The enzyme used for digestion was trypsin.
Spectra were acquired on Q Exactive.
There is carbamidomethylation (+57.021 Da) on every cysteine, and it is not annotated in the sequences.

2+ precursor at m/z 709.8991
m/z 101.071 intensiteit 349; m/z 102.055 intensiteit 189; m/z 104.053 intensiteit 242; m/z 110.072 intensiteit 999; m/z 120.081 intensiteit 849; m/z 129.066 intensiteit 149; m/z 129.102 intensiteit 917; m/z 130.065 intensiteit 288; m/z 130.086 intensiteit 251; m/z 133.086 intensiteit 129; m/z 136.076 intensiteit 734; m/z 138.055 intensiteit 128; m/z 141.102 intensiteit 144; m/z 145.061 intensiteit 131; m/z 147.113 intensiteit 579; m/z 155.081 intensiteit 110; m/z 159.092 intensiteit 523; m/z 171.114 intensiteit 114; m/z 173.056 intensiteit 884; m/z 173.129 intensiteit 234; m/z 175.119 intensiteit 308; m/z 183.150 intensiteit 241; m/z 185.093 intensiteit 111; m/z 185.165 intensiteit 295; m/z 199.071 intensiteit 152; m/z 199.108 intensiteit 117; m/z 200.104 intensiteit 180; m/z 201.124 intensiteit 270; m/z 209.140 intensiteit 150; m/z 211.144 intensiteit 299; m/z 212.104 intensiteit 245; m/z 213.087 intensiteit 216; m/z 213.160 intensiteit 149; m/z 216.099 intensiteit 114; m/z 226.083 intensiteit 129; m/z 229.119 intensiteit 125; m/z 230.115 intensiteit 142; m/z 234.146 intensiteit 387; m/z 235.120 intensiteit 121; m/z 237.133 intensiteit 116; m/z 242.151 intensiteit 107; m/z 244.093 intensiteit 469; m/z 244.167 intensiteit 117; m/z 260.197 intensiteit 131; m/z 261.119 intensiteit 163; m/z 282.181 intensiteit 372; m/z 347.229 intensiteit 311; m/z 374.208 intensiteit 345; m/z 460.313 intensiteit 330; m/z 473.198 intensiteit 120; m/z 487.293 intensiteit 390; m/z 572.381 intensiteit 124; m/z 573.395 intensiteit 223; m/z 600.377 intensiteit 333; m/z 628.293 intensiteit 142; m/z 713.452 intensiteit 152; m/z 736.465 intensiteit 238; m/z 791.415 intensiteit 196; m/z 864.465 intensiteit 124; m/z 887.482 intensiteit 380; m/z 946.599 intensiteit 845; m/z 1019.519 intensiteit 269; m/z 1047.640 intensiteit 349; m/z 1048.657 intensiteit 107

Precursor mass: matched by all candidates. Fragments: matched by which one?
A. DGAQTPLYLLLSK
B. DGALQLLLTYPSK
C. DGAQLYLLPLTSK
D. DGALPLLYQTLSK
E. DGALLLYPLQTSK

A; DGAQTPLYLLLSK. Counting the matched b and y ions gives 11 for A, 4 for B, 5 for C, 5 for D and 4 for E.

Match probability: 99%
Peak annotations: y1-H2O 129.102, b2 173.056, y8 946.599, immonium Y 136.076, y1 147.113, b3 244.093, int(PLYL) 487.293, y2 234.146, immonium Q 101.071, y9 1047.640, int(PLY) 374.208, int(PLYLL) 600.377, y4 460.313, y3 347.229, y1-NH3 130.086, y6 736.465, y5 573.395, a2 145.061, b3-H2O 226.083, b5 473.198, a3 216.099